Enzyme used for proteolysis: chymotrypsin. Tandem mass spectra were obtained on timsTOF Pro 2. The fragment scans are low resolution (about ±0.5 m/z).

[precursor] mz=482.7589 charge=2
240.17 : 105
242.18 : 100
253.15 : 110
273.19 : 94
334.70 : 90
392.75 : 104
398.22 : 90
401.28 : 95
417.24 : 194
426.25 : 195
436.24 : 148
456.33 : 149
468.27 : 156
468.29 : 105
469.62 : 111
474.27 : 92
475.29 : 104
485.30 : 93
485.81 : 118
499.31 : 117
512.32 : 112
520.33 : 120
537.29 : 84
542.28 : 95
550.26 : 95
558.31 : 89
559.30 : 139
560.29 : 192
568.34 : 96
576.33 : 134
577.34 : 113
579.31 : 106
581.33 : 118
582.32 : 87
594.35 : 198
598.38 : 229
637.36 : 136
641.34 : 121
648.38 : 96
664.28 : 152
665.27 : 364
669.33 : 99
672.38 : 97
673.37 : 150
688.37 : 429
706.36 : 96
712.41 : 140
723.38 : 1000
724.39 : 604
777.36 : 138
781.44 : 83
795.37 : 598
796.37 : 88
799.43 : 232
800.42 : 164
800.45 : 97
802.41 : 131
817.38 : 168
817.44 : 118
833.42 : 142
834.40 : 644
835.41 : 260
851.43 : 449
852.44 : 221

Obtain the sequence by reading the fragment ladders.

The precursor, m/z 482.7589 with charge state 2+, has neutral mass 963.503 Da.

Take water plus a proton (19.018) as the start and read the y series from the C-terminus:
y2 253.15: +234.13 = possibly A + Y, or F + S, or H + P, or M(+15.99) + S (order not shown)
y? 594.35: +341.20 = a stretch of undetermined residues
y? 723.38: +129.03 = E
y? 851.43: +128.05 = K/Q
Intact peptide (MH+) less the final y ion: 113.08 = L/I

b ions: N-terminus first, starting mass one proton (1.007):
b2 242.18: +241.17 = possibly K/Q + L/I (order not shown)
b4 499.31: +257.13 = possibly A + W, or C(+57.02) + P, or E + K/Q, or R + T (order not shown)
b5 598.38: +99.07 = V
b6 712.41: +114.03 = N
b7 799.43: +87.02 = S
From the last b ion up to MH+ less water: 147.07 = F

Joining the ladders at b 499.31 and y 594.35: 128.14 = K/Q

The matched peptide reads LQEKVNSF and has a calculated mass of 963.503 Da. The ladders do not distinguish L from I or K from Q.

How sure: 0.99
Ions assigned: y(2)+ = 253.15, y(5)+ = 594.35, y(6)+ = 723.38, y(7)+ = 851.43, y(7)++ = 426.25, b(2)+ = 242.18, b(4)+ = 499.31, b(5)+ = 598.38, b(6)+ = 712.41, b(7)+ = 799.43, y(5)-H2O+ = 576.33, y(6)-NH3+ = 706.36, y(7)-H2O+ = 833.42, y(7)-NH3+ = 834.40, b(5)-NH3+ = 581.33, b(7)-H2O+ = 781.44, y(6)+ isotope = 724.39, y(7)-NH3+ isotope = 835.41, y(7)+ isotope = 852.44